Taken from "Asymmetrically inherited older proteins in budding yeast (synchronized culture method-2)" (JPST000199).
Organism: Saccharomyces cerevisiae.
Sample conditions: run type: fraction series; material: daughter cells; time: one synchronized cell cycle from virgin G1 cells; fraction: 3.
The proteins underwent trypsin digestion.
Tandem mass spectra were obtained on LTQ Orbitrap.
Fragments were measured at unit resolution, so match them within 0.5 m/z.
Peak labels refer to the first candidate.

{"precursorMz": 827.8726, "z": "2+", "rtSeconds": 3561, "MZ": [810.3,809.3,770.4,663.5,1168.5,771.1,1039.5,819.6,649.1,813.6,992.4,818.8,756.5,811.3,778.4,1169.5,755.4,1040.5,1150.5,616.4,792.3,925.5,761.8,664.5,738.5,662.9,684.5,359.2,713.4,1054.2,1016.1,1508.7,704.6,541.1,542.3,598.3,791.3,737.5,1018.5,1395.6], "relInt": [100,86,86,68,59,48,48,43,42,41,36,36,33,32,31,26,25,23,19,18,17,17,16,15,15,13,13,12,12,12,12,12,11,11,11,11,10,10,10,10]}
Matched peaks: 359.2 [b3] | 598.3 [b5-H2O] | 616.4 [b5] | 649.1 [y11^2] | 662.9 [b11^2] | 663.5 [y6] | 664.5 [y6+i] | 704.6 [y12-H2O^2] | 713.4 [b6-NH3 or y12^2] | 770.4 [y13^2] | 778.4 [y7] | 818.8 [precursor-H2O^2] | 925.5 [y8] | 992.4 [b8] | 1039.5 [y9] | 1040.5 [y9+i] | 1150.5 [y10-H2O] | 1168.5 [y10] | 1169.5 [y10+i] | 1395.6 [b12] | 1508.7 [b13]
Best candidate: DNEKENFDSNMAIK [very high]
Mods: none | Theoretical neutral mass: 1653.7305 Da | Mass error: +0.1 ppm | Intensity explained: 53% | From protein: Nucleoporin NUP159 (NUP159, P40477) | Residues: 1021-1034 | Protein's organism: Saccharomyces cerevisiae | Neutral mass: 1653.731 Da